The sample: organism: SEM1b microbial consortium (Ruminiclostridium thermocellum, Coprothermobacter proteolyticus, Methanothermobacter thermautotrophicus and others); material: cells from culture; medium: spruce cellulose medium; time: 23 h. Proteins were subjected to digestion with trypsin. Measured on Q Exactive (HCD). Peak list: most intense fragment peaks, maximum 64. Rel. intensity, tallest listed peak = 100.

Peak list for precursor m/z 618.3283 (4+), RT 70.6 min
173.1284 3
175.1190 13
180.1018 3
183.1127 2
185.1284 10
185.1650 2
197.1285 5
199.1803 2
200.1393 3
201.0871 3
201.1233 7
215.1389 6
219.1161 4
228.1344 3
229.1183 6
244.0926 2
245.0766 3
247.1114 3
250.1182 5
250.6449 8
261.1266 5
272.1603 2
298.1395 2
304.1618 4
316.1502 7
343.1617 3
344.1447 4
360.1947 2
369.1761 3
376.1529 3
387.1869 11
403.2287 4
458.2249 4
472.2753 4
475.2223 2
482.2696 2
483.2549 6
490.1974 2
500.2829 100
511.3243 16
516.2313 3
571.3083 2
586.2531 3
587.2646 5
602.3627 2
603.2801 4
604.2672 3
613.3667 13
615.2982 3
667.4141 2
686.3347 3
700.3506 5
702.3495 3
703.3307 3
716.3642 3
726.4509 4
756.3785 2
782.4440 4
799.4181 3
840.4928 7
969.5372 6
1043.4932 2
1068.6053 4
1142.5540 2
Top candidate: AISDIAEVEDVLM[+15.9949]VENIIPVER, probability 99%
Modified residues: oxidation on M13 | Precursor error: +6.8 ppm | Intensity explained: 77% | Backbone bonds with an ion: 17 of 21 | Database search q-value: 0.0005 | Taxon: Acetivibrio thermocellus | Precursor neutral mass: 2469.284 Da
Fragment assignments:
175.12,y1
304.16,y2
403.23,y3
500.28,y4
250.64,y4^2+
613.37,y5
726.45,y6
840.49,y7
969.54,y8
1068.61,y9
185.13,b2
272.16,b3
387.19,b4
571.31,b6
700.35,b7
799.42,b8
1043.49,b10
1142.55,b11
482.27,y4-18
483.25,y4-17
369.18,b4-18
173.13,int(IS-28)
183.11,int(IS-18)
197.13,int(PV)
200.14,int(NI-28)
201.09,int(AE)
201.12,int(IS)
219.12,int(M[+15.9949]V-28)
228.13,int(NI)
229.12,int(DI)
244.09,int(EN)
245.08,int(ED)
247.11,int(M[+15.9949]V)
261.13,int(LM[+15.9949])
298.14,int(ISD-18)
316.15,int(ISD)
343.16,int(VEN)
344.14,int(VED)
360.19,int(VLM[+15.9949])
376.15,int(M[+15.9949]VE)
475.22,int(DVLM[+15.9949])
490.20,int(M[+15.9949]VEN)